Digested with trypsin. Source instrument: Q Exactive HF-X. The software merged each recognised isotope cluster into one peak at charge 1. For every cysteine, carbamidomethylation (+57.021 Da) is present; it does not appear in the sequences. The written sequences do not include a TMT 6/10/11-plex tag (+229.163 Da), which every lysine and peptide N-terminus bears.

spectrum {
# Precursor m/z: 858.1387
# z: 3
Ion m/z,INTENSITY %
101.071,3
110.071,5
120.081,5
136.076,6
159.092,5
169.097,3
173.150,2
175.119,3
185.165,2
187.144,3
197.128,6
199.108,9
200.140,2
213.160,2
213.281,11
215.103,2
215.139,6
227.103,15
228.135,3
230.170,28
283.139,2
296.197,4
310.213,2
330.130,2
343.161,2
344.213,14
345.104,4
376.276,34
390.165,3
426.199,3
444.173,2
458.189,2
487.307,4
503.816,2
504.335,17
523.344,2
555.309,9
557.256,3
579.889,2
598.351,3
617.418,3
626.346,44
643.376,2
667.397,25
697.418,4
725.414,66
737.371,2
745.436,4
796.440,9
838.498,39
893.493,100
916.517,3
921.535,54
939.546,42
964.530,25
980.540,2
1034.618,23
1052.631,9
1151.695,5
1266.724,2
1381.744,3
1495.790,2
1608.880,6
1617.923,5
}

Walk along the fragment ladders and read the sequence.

With m/z 858.1387 and charge 3+, the precursor has a neutral mass of 2571.394 Da.

The y ladder begins at 19.018 (water plus a proton) and is read from the C-terminus:
y1 376.276: +357.258 = K(+229.16)
y2 504.335: +128.059 = Q
y3 667.397: +163.062 = Y
y4 796.440: +129.043 = E
y5 893.493: +97.053 = P
y6 964.530: +71.037 = A
From the last y ion to the whole peptide (MH+): 1607.87 = a stretch of undetermined residues

b series, N-terminal end first, starting from the mass of a proton (1.007):
b1 344.213: +343.206 = N with the terminal +229.16
b3 555.309: +211.096 = possibly N + P (order not shown)
b4 626.346: +71.037 = A
b5 725.414: +99.068 = V
b6 838.498: +113.084 = L/I
b7 939.546: +101.048 = T
b8 1052.631: +113.085 = L/I
b9 1151.695: +99.064 = V
b10 1266.724: +115.029 = D
b11 1381.744: +115.020 = D
b12 1495.790: +114.046 = N
b13 1608.880: +113.090 = L/I

These steps get as far as N(211.096 Da)AVLTLVDDNLAPEYQK, leaving the gaps open. I and L are not distinguished.

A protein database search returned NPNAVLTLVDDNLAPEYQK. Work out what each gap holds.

The gap of 211.096 is PN, calculated 211.096.
Whole peptide: calculated 2571.395 Da, measured 2571.394.

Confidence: 99%
Marked peaks:
101.071 immonium Q
136.076 immonium Y
169.097 int AP
185.165 int VL-CO
187.144 int LT-CO
197.128 int LT-H2O
199.108 int PE-CO
200.140 int NL-CO
213.160 int VL
215.103 int VD
215.139 int LT
227.103 int PE
228.135 int NL
230.170 tag ion
283.139 int PNA
330.130 int VDD
343.161 int DNL
344.213 b1+
345.104 int DDN
376.276 y1+
390.165 int PEY
444.173 int VDDN
458.189 int DDNL
487.307 y2-NH3+
504.335 y2+
555.309 b3+
598.351 a4+
626.346 b4+
667.397 y3+
697.418 a5+
725.414 b5+
796.440 y4+
838.498 b6+
893.493 y5+
921.535 b7-H2O+
939.546 b7+
964.530 y6+
1034.618 b8-H2O+
1052.631 b8+
1151.695 b9+
1266.724 b10+
1381.744 b11+
1495.790 b12+
1608.880 b13+